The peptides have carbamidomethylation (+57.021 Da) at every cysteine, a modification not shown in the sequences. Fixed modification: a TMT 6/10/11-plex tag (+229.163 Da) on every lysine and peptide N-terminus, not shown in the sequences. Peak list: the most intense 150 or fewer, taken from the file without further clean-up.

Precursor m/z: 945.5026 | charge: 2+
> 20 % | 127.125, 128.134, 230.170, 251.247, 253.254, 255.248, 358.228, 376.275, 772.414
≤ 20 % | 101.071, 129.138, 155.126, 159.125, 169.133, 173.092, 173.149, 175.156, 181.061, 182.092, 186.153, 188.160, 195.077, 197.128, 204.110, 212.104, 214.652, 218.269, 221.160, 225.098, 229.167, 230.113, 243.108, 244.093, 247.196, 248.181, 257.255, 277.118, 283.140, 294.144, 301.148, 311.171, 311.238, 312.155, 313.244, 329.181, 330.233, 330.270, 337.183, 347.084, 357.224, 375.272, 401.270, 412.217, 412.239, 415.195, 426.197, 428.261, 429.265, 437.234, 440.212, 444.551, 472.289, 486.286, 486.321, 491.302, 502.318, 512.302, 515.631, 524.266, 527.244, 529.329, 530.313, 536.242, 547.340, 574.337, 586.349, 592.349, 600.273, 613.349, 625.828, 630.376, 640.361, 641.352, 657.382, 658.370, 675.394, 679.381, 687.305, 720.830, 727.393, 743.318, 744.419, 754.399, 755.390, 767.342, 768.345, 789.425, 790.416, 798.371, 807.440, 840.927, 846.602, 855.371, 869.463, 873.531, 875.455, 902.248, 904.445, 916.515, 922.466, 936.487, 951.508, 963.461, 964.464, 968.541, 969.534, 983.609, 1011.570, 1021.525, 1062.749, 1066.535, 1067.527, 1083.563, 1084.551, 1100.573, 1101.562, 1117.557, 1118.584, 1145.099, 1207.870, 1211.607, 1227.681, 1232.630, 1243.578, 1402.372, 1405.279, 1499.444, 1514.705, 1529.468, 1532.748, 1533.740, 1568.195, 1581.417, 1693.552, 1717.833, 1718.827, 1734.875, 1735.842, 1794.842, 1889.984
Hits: unknown

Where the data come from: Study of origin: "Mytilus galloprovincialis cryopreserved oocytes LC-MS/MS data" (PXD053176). The sample derives from Mytilus galloprovincialis. Experimental condition: material: oocytes; multiplexed conditions: seawater control, DMSO 1.5 M, ethylene glycol 1.5 M, each cryoprotectant with flash freezing or monitored slow freezing; fraction: 3. Proteins were cut into peptides with trypsin. Spectra were acquired on LTQ Orbitrap Elite.